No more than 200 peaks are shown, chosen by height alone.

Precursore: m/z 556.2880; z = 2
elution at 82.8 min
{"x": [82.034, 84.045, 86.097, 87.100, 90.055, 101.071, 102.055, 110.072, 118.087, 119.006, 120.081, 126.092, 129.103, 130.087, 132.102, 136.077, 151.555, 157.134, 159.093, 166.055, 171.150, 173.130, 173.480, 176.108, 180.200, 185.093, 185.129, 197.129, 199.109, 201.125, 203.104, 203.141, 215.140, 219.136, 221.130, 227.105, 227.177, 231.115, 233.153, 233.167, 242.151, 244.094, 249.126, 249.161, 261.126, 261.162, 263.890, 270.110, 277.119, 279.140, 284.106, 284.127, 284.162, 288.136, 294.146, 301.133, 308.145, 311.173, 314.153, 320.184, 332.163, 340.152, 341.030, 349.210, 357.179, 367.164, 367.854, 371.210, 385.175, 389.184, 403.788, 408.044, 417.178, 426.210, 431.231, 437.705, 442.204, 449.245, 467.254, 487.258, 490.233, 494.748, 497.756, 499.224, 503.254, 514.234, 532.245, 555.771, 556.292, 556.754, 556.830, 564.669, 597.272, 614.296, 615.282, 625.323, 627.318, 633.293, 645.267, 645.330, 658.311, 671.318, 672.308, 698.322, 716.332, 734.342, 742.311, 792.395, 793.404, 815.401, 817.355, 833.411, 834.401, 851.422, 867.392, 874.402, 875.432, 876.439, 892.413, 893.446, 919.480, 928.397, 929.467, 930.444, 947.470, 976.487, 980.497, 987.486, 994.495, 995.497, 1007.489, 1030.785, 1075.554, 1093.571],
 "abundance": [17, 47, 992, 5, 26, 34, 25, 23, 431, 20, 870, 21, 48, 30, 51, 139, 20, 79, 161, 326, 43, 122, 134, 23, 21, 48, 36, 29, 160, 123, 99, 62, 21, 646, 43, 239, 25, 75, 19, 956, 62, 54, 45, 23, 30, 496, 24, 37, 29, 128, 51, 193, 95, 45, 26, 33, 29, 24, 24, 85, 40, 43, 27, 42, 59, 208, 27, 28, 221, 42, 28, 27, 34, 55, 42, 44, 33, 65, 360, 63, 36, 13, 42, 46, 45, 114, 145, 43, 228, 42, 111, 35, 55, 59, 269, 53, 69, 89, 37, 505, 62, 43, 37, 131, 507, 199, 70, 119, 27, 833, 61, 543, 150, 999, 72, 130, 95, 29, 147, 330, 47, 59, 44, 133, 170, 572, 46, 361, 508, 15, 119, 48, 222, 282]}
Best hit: FIPEGTFTTV (99%)
Modifications: none
Formula: C53H78N10O16
Organism: Homo sapiens
Fragment ions:
E-H2O immonium 84.045
L/I immonium 86.097
L/I immonium 13C 87.100
E immonium 102.055
y1 118.087
F immonium 120.081
int. TT-H2O 185.093
int. PE-CO 199.109
y2-H2O 201.125
int. TT 203.104
y2 219.136
int. TF-CO 221.130
int. PE 227.105
int. TF-H2O 231.115
a2 233.167
int. TF 249.126
b2 261.162
int. PEG 284.127
y3 320.184
int. PEGT 385.175
y4-H2O 449.245
y4 467.254
b4 487.258
int. PEGTF 532.245
prec++ 556.292
y6 625.323
b6-H2O 627.318
int. PEGTFT 633.293
b6 645.330
b7 792.395
b7 13C 793.404
y8-H2O 833.411
y8 851.422
b8-H2O 875.432
b8-H2O 13C 876.439
b8 893.446
b9-H2O 976.487
b9 994.495
b9 13C 995.497
Likely also present: ALWNEGYIM(ox) (2+, m/z 556.76): y1 166.055, b2 185.129, y2 279.140, b3 371.210, y3 442.204, y4 499.224, b5 614.296, b6 671.318, y6 742.311, y7 928.397, b8 947.470

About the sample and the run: The sample derives from Homo sapiens. Conditions of this sample: run type: fraction series; strain: SK-N-MC expressing HLA-A*02:01; material: cells; health: Ewing sarcoma; treatment: untreated; extract: HLA class I peptides (bb7.2 immunoprecipitation); fraction: 3. Peptides analyzed as is, no protease digest. Source instrument: Orbitrap Fusion.